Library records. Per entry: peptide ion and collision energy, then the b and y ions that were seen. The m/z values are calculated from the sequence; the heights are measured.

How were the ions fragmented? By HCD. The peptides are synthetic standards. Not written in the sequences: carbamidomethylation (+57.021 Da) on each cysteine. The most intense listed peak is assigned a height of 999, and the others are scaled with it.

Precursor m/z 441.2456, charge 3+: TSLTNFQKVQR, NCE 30
175.1190 150 <y1>
189.0870 340 <b2>
265.6741 50 <y4 2+>
303.1775 330 <y2>
402.2459 400 <y3>
403.2376 420 <y6 2+>
460.2591 569 <y7 2+>
510.7829 999 <y8 2+>
530.3409 589 <y4>
567.3250 839 <y9 2+>
610.8409 649 <y10 2+>
658.3995 460 <y5>
805.4679 480 <y6>
919.5108 440 <y7>
1020.5585 150 <y8>

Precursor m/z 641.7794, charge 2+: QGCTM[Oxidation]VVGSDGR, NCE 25
175.1190 10 <y1>
186.0873 40 <b2>
232.1404 200 <y2>
346.1180 70 <b3>
347.1674 80 <y3>
418.7002 10 <y8 2+>
434.1994 100 <y4>
447.1656 20 <b4>
469.2240 50 <y9 2+>
491.2209 999 <y5>
549.2393 90 <y10 2+>
577.7501 30 <y11 2+>
590.2892 649 <y6>
594.2010 30 <b5>
689.3577 320 <y7>
693.2695 60 <b6>
792.3379 70 <b7>
836.3931 130 <y8>
937.4407 120 <y9>
1051.4183 30 <b10>
1097.4714 40 <y10>
1154.4929 40 <y11>

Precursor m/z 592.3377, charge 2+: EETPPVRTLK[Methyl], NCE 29
161.1284 160 <y1>
259.0925 220 <b2>
274.2125 10 <y2>
360.1401 40 <b3>
364.2449 20 <y6 2+>
375.2602 10 <y3>
412.7713 999 <y7 2+>
463.2951 639 <y8 2+>
527.8164 160 <y9 2+>
531.3613 10 <y4>
727.4825 210 <y6>
824.5353 579 <y7>
910.4629 10 <b8>
925.5829 150 <y8>
1023.5469 130 <b9>

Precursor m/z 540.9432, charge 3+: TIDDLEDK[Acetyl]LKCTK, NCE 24
215.1390 70 <b2>
532.2762 20 <y8 2+>
588.8183 40 <y9 2+>
646.3317 70 <y10 2+>
703.8452 999 <y11 2+>
760.3873 40 <y12 2+>

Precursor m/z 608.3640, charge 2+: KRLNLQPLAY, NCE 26
182.0812 170 <y1>
253.1183 140 <y2>
366.2024 10 <y3>
377.2401 60 <b6 2+>
425.7665 180 <b7 2+>
463.2551 450 <y4>
482.3085 639 <b8 2+>
512.3303 20 <b4>
517.8271 999 <b9 2+>
591.3137 20 <y5>
625.4144 60 <b5>
753.4730 649 <b6>
963.6098 110 <b8>
1034.6470 60 <b9>

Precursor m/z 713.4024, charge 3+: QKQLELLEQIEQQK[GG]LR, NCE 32
175.1190 240 <y1>
257.1608 40 <b2>
288.2030 170 <y2>
370.7187 40 <b6 2+>
385.2194 140 <b3>
491.7820 70 <b8 2+>
498.3035 50 <b4>
514.7960 30 <y7 2+>
530.3409 220 <y3>
627.3461 100 <b5>
658.3995 320 <y4>
740.4301 150 <b6>
786.4581 669 <y5>
915.5007 999 <y6>
982.5568 130 <b8>
1028.5847 380 <y7>
1110.6154 80 <b9>
1156.6433 200 <y8>
1285.6859 150 <y9>
1398.7699 50 <y10>

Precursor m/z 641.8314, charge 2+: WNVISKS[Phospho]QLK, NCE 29
147.1128 230 <y1>
260.1969 90 <y2>
301.1295 999 <b2>
388.2554 80 <y3>
400.1979 569 <b3>
491.7703 150 <y8 2+>
513.2820 90 <b4>
548.7917 140 <y9 2+>
555.2538 100 <y4>
728.4090 40 <b6>
770.3808 350 <y6>
883.4648 430 <y7>
982.5333 230 <y8>
1096.5762 100 <y9>
1136.5499 40 <b9>

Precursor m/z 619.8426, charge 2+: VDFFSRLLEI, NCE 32
132.1019 400 <y1>
215.1026 470 <b2>
362.1711 140 <b3>
376.6899 60 <b6 2+>
643.4138 80 <y5>
730.4457 749 <y6>
752.3726 270 <b6>
865.4567 340 <b7>
877.5142 999 <y7>
978.5407 410 <b8>
1024.5826 929 <y8>
1107.5834 330 <b9>
1139.6095 679 <y9>

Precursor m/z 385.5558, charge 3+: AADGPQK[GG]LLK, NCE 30
143.0815 629 <b2>
147.1128 999 <y1>
258.1085 70 <b3>
260.1969 599 <y2>
315.1299 100 <b4>
373.2809 390 <y3>
412.1827 30 <b5>
420.7687 879 <y6 2+>
449.2794 260 <y7 2+>
506.7929 70 <y8 2+>
540.2413 30 <b6>
615.4188 509 <y4>
743.4774 210 <y5>
782.3792 20 <b7>
840.5302 220 <y6>
897.5516 140 <y7>
1012.5786 20 <y8>

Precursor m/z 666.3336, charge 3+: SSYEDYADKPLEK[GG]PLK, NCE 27
147.1128 130 <y1>
175.0713 410 <b2>
260.1969 20 <y2>
338.1347 90 <b3>
357.2496 290 <y3>
467.1772 70 <b4>
469.7871 150 <y7 2+>
533.8346 150 <y8 2+>
582.2042 70 <b5>
591.3481 110 <y9 2+>
599.3875 190 <y4>
626.8666 300 <y10 2+>
708.3983 420 <y11 2+>
728.4301 100 <y5>
765.9117 999 <y12 2+>
830.4330 899 <y13 2+>
841.5142 60 <y6>
911.9647 769 <y14 2+>
938.5670 629 <y7>
955.4807 150 <y15 2+>
1066.6619 110 <y8>
1181.6888 60 <y9>
1252.7260 50 <y10>

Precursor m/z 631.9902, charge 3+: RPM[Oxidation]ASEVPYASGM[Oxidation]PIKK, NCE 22
147.1128 40 <y1>
275.2078 30 <y2>
344.6578 30 <b6 2+>
388.7204 50 <y7 2+>
394.1920 100 <b7 2+>
424.2390 70 <y8 2+>
442.7184 220 <b8 2+>
485.3446 40 <y4>
524.2501 80 <b9 2+>
554.2970 999 <y10 2+>
559.7686 120 <b10 2+>
603.2846 30 <b11 2+>
603.8312 70 <y11 2+>
631.7953 509 <b12 2+>
688.3083 270 <b6>
689.4014 60 <y6>
705.3130 20 <b13 2+>
776.4335 210 <y7>
787.3767 719 <b7>
810.3815 20 <b15 2+>
847.4706 180 <y8>
1010.5339 80 <y9>
1047.4928 40 <b9>
1107.5867 140 <y10>
1118.5299 20 <b10>

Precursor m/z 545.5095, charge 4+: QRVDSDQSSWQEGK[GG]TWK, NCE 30
147.1128 330 <y1>
250.1348 50 <b4 2+>
285.1670 110 <b2>
293.6508 30 <b5 2+>
333.1921 260 <y2>
338.6925 50 <y4 2+>
351.1643 340 <b6 2+>
367.2032 160 <y5 2+>
384.2354 60 <b3>
415.1936 130 <b7 2+>
431.7245 30 <y6 2+>
434.2398 350 <y3>
458.7096 110 <b8 2+>
495.7538 140 <y7 2+>
499.2623 350 <b4>
586.2944 300 <b5>
588.7935 330 <y8 2+>
595.2653 30 <b10 2+>
632.3094 200 <y9 2+>
675.8255 320 <y10 2+>
701.3213 989 <b6>
733.3992 809 <y5>
739.8548 40 <y11 2+>
829.3799 210 <b7>
862.4418 999 <y6>
898.3977 30 <y14 2+>
916.4119 40 <b8>
990.5003 430 <y7>
1003.4439 60 <b9>
1176.5796 60 <y8>
1263.6117 30 <y9>